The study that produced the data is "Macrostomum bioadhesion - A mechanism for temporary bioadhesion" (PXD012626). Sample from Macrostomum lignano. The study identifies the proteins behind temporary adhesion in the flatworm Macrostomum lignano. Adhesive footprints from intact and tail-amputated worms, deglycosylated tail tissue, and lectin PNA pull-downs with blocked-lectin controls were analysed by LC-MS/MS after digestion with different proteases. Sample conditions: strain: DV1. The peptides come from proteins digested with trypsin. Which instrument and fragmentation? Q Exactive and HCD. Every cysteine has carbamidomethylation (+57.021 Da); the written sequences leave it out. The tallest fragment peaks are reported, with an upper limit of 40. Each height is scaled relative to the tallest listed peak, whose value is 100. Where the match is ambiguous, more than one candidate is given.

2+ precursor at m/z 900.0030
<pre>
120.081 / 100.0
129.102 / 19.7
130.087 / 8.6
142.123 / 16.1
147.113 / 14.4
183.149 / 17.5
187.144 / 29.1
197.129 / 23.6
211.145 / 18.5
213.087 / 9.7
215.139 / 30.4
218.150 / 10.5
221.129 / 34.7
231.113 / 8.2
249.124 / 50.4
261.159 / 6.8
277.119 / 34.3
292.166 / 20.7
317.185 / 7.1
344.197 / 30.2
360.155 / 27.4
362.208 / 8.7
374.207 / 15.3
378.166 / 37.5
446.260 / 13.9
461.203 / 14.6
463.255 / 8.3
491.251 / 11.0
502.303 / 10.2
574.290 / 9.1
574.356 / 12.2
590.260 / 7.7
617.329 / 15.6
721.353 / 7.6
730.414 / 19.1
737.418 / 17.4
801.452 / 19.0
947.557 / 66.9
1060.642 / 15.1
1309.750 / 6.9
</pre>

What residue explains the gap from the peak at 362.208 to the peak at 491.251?
The gap is 129.043, which matches glutamate (E), residue mass 129.043.

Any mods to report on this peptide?
No, nothing to report.

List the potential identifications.
ITFETFLPIYKDLAK [firm]

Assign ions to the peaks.
imm. F 120.081, y1-H2O 129.102, y1-NH3 130.087, y1 147.113, LP-CO internal 183.149, a2 187.144, b2-H2O 197.129, LP internal 211.145, b2 215.139, y2 218.150, TF-CO internal 221.129, TF-H2O internal 231.113, TF internal 249.124, FL internal 261.159, FE internal 277.119, YK internal 292.166, b3-H2O 344.197, TFE-H2O internal 360.155, b3 362.208, PIY internal 374.207, TFE internal 378.166, y4 446.260, a4 463.255, b4 491.251, PIYK internal 502.303, b5-H2O 574.290, y5 574.356, PIYKD internal 617.329, b6-H2O 721.353, PIYKDL internal 730.414, y6 737.418, y8 947.557, y9 1060.642

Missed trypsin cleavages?
1 skipped, after K11.

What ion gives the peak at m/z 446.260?
m/z 446.260 is assigned as y4, that is, the last 4 residues (DLAK), charge 1+.